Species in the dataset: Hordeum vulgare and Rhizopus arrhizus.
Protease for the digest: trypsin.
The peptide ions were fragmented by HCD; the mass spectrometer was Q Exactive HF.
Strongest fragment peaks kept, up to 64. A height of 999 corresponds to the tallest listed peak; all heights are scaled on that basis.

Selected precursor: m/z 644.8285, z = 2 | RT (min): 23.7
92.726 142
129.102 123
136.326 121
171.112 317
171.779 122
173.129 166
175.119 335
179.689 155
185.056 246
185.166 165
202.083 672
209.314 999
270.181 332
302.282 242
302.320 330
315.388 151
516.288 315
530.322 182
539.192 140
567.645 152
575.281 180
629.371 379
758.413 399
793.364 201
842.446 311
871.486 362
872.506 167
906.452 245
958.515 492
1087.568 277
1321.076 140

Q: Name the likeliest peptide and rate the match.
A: SNESLELNVQR
Estimated confidence: confident

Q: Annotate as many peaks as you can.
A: 175.119 = y_1, 185.056 = b_2-NH3, 202.083 = b_2, 516.288 = y_4, 629.371 = y_5, 758.413 = y_6, 871.486 = y_7, 958.515 = y_8, 1087.568 = y_9

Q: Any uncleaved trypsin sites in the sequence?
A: No, none.

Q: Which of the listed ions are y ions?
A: y1, y4, y5, y6, y7, y8 and y9.

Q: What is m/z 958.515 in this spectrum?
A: m/z 958.515: y_8, the last 8 residues (SLELNVQR), charge 1+.